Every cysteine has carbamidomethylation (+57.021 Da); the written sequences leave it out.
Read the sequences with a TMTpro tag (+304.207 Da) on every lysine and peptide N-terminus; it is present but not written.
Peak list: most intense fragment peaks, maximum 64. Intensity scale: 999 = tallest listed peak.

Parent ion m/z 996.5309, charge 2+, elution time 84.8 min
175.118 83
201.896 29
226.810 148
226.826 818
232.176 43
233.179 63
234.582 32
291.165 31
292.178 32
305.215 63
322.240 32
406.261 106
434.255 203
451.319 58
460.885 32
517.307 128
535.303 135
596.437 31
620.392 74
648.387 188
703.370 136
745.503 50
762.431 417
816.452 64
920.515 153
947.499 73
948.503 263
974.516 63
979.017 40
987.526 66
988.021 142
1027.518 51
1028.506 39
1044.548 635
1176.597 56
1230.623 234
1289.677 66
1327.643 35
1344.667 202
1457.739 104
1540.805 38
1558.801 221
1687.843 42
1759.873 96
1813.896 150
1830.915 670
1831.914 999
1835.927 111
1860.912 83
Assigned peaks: y1 at 175.118 | tag ion at 305.215 | a1 at 406.261 | b1 at 434.255 | y4 at 517.307 | b2 at 535.303 | a3 at 620.392 | b3 at 648.387 | y6 at 703.370 | b4 at 762.431 | y7 at 816.452 | a5 at 920.515 | y8 at 947.499 | b5 at 948.503 | p-H2O++ at 987.526 | p-NH3++ at 988.021 | y9-NH3 at 1027.518 | y9 at 1044.548 | b7 at 1176.597 | y10 at 1230.623 | b8 at 1289.677 | y11-NH3 at 1327.643 | y11 at 1344.667 | y12 at 1457.739 | y13 at 1558.801
Hits:
- ETLNWPMIGEQLTR (confident)
Mods: only the fixed ones
Theoretical neutral mass: 1991.0471 Da
Explained intensity: 51%
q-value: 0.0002
Observed mass: 1991.047 Da
Order not fixed by the main ion series: G9-E10, Q11-T13

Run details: Proteins were digested with trypsin. The mass spectrometer was Orbitrap Fusion Lumos.